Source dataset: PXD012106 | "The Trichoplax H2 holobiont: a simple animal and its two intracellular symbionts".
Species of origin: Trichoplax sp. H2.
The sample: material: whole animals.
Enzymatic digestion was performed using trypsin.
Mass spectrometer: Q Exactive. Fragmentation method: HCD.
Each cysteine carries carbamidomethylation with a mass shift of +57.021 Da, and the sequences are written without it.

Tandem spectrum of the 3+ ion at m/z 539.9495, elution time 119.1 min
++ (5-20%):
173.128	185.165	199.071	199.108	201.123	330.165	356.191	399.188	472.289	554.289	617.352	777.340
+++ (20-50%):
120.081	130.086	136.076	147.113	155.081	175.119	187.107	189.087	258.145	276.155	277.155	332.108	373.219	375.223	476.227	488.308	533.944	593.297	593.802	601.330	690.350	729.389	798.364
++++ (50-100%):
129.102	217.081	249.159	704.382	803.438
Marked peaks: 147.113 (y_1 +K); 276.155 (y_2 +E); 375.223 (y_3 +V); 488.308 (y_4 +L); 617.352 (y_5 +E); 704.382 (y_6 +S); 129.102 (y_1-H2O); 130.086 (y_1-NH3); 258.145 (y_2-H2O); 554.289 (b_6-NH3); 277.155 (b_6-H2O++); 798.364 (b_8-NH3); 399.188 (b_8-H2O++); 533.944 (p-H2O+++); 330.165 (SEL internal)
Candidates, best first:
* QAGSKVEDVSELVEK, probability 0.99
Elemental formula: C68H116N18O27
Precursor error: +0.6 ppm
Intensity explained: 42%
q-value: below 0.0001
Source protein: Electron transfer flavoprotein subunit beta (TRIADDRAFT_37485, B3RU85)
Location: 233-247